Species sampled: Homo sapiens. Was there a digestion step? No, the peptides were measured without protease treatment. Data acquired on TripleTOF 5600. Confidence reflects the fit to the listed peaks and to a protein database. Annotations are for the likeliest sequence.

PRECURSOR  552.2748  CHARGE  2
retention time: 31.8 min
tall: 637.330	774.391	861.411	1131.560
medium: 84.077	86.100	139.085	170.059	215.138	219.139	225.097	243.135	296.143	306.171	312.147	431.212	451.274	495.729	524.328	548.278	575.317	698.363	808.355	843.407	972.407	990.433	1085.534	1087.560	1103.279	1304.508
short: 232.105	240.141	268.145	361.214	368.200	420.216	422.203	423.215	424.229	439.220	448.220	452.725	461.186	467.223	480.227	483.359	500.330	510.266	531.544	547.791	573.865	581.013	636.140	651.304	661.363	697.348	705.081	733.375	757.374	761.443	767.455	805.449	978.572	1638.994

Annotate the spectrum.
ion	m/z
y3	451.274
y5	637.330
y6	774.391
y7	861.411
y7(2+)	431.212
y8(2+)	495.729
b2	243.135
b4	467.223
y4-H2O	548.278
y6-NH3	757.374
y7-H2O	843.407
y7-H2O(2+)	422.203
a2	215.138
HADR internal	480.227

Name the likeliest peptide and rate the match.
LESHADRLY
Certainty: 0.99
Alternative assignments: -

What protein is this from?
Centrosomal protein of 68 kDa (CEP68, Q76N32), residues 717 to 725.

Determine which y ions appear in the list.
y3, y5, y6, y7 and y8.